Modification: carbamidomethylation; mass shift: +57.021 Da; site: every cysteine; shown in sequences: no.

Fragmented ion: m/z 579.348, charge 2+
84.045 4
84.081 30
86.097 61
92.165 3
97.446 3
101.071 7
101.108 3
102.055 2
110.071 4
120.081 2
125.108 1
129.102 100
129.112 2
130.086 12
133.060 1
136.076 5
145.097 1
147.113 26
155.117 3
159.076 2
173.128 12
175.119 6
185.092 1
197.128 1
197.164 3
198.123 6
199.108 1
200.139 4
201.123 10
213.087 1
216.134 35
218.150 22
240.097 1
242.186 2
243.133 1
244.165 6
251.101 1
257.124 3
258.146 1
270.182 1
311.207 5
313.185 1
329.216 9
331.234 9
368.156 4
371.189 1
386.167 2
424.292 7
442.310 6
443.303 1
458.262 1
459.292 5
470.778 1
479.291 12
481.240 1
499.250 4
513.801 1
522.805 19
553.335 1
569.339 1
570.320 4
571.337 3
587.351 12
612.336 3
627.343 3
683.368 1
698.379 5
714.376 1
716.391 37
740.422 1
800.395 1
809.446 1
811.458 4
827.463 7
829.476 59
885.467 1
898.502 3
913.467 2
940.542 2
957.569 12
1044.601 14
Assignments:
m/z 147.113: y1 +K
m/z 218.150: y2 +A
m/z 331.234: y3 +L
m/z 459.292: y4 +Q
m/z 587.351: y5 +Q
m/z 716.391: y6 +E
m/z 829.476: y7 +L
m/z 957.569: y8 +K
m/z 479.291: y8²⁺
m/z 1044.601: y9 +S
m/z 522.805: y9²⁺
m/z 201.123: b2 +IS
m/z 329.216: b3 +K
m/z 571.337: b5 +LE
m/z 827.463: b7 +QQ
m/z 940.542: b8 +L
m/z 470.778: b8²⁺
m/z 129.102: y1-H2O
m/z 130.086: y1-NH3
m/z 200.139: y2-H2O
m/z 570.320: y5-NH3
m/z 698.379: y6-H2O
m/z 811.458: y7-H2O
m/z 513.801: y9-H2O²⁺
m/z 311.207: b3-H2O
m/z 424.292: b4-H2O
m/z 553.335: b5-H2O
m/z 809.446: b7-H2O
m/z 173.128: a2
m/z 198.123: internal SK-H2O
m/z 216.134: internal SK
m/z 242.186: internal KL
m/z 243.133: internal LE
m/z 257.124: internal QQ
m/z 313.185: internal QLA
m/z 368.156: internal EQQ-H2O
m/z 371.189: internal LEQ
m/z 386.167: internal EQQ
m/z 458.262: internal SKLE
m/z 499.250: internal LEQQ
m/z 84.045: imm E-H2O
m/z 84.081: imm K-NH3
m/z 86.097: imm L/I
m/z 101.071: imm Q
m/z 101.108: imm K
m/z 102.055: imm E
Top candidate: ISKLEQQLAK
Assignment confidence: 0.99
Share of listed intensity explained: 88%
Bonds covered: 9 of 9
Protein: Coronin-1C (Coro1c, Q9WUM4)
Protein positions: 462-471

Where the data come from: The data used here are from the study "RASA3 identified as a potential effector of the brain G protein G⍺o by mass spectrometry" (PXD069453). Sample origin: Mus musculus. Sample conditions: material: whole brain lysate immunoprecipitate; treatment: anti-Gαo IP, GTPγS; dose: 100 µM nucleotide; extract: gel plug in-gel tryptic digest. The proteins had been digested by trypsin. MS/MS on Q Exactive Plus, fragmentation by HCD.